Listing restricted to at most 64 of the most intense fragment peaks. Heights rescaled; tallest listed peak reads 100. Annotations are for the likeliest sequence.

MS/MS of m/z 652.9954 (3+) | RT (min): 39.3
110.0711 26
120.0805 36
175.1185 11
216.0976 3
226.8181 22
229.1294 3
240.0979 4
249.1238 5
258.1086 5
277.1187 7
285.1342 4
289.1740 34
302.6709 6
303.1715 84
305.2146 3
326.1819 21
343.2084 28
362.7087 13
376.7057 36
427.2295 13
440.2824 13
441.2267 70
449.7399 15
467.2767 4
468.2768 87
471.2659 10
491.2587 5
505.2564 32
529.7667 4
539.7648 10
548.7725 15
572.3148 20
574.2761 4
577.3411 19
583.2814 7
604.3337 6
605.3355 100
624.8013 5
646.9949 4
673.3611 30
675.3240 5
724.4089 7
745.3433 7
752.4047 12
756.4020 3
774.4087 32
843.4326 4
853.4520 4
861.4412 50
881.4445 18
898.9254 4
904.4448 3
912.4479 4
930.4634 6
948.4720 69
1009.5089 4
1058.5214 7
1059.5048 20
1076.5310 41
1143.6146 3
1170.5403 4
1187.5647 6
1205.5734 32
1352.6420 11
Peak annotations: 175.1185 (y_1 +R) | 343.2084 (y_3 +PA) | 471.2659 (y_4 +Q) | 572.3148 (y_5 +T) | 673.3611 (y_6 +T) | 774.4087 (y_7 +T) | 861.4412 (y_8 +S) | 948.4720 (y_9 +S) | 1076.5310 (y_10 +Q) | 1205.5734 (y_11 +E) | 1352.6420 (y_12 +F) | 468.2768 (b_1 +[+304.2071]-Y) | 605.3355 (b_2 +H) | 303.1715 (b_2++) | 752.4047 (b_3 +F) | 376.7057 (b_3++) | 881.4445 (b_4 +E) | 441.2267 (b_4++) | 1009.5089 (b_5 +Q) | 505.2564 (b_5++) | 548.7725 (b_6++ +S) | 229.1294 (y_2-NH3) | 326.1819 (y_3-NH3) | 756.4020 (y_7-H2O) | 843.4326 (y_8-H2O) | 930.4634 (y_9-H2O) | 1058.5214 (y_10-H2O) | 1059.5048 (y_10-NH3) | 529.7667 (y_10-H2O++) | 1187.5647 (y_11-H2O) | 539.7648 (b_6-H2O++) | 583.2814 (b_7-H2O++) | 440.2824 (a_1) | 577.3411 (a_2) | 724.4089 (a_3) | 853.4520 (a_4) | 646.9949 (precursor-H2O+++) | 216.0976 (internal-QS) | 240.0979 (internal-EQ-H2O) | 249.1238 (internal-FE-CO) | 258.1086 (internal-EQ) | 277.1187 (internal-FE) | 285.1342 (internal-HF) | 110.0711 (imm. H) | 120.0805 (imm. F) | 305.2146 (whole tag)
Proposed peptide: [+304.2071]-YHFEQSSTTTQPAR (99%)
Modified residues: a TMTpro tag on the N-terminus
Formula: C79[13C]7H130N22[15N]2O28
Monoisotopic mass: 1955.9662 Da
Cleavages seen: 12 of 13
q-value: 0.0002
Measured neutral mass: 1955.964 Da
Order not fixed by the main ion series: P12-A13

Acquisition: Digestion: trypsin. The mass spectrometer was Orbitrap Fusion Lumos.